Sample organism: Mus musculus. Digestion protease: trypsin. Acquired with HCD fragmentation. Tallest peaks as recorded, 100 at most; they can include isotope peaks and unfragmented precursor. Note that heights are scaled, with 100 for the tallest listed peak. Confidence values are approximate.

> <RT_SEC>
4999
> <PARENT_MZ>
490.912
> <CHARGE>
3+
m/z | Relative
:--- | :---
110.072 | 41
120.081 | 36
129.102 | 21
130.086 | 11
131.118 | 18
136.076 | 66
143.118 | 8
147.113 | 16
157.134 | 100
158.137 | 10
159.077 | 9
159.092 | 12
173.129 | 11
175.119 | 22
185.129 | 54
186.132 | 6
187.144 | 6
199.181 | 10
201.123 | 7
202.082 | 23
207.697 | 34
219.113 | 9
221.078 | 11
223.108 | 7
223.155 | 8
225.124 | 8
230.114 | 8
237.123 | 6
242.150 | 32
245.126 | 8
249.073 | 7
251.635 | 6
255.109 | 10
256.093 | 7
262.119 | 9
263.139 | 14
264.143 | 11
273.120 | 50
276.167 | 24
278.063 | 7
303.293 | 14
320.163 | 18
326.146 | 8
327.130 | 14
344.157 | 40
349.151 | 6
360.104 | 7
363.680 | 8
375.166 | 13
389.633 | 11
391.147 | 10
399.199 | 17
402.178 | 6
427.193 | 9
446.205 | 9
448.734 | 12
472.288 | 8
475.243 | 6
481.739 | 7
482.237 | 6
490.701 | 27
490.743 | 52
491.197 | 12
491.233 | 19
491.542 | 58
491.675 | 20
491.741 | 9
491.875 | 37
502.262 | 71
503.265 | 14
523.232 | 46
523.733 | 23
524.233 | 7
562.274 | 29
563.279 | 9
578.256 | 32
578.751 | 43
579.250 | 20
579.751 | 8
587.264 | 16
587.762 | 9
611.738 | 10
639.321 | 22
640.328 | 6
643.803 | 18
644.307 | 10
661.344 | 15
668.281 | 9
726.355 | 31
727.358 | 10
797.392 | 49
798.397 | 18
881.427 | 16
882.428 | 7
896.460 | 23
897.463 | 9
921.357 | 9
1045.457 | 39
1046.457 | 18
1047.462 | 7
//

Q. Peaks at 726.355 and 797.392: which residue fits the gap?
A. A difference of 71.037 is observed; it matches alanine (A), residue mass 71.037.

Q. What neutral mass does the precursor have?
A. 1469.714 Da, calculated as (m/z − 1.00728) × 3.

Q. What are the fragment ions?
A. 175.119: y1; 276.167: y2; 502.262: y4; 251.635: y4^2; 639.321: y5; 320.163: y5^2; 726.355: y6; 363.680: y6^2; 797.392: y7; 399.199: y7^2; 896.460: y8; 448.734: y8^2; 1045.457: y9; 523.232: y9^2; 587.264: y10^2; 643.803: y11^2; 185.129: b2; 578.256: y10-H2O^2; 578.751: y10-NH3^2; 157.134: a2; 159.077: int AS; 221.078: int C(mmts)V-CO; 242.150: int LQ; 249.073: int C(mmts)V; 278.063: int QC(mmts); 391.147: int LQC(mmts); 110.072: immonium H; 158.137: a2 iso1; 186.132: b2 iso1; 503.265: y4 iso1; 523.733: y9^2 iso1; 524.233: y9^2 iso2; 579.250: y10-NH3^2 iso1; 579.751: y10-NH3^2 iso2; 587.762: y10^2 iso1; 640.328: y5 iso1; 644.307: y11^2 iso1; 727.358: y6 iso1; 798.397: y7 iso1; 897.463: y8 iso1; 1046.457: y9 iso1; 1047.462: y9 iso2

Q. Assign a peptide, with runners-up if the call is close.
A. ALLQC(mmts)VASHPETR (99%)

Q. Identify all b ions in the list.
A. b2.

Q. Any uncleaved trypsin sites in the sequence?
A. No missed cleavages.

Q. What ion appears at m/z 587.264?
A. m/z 587.264 is due to y10^2, that is, the last 10 residues (QCVASHPETR), charge 2+.

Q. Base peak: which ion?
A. The peak at m/z 157.134 is a2: the first 2 residues (AL), charge 1+, minus CO.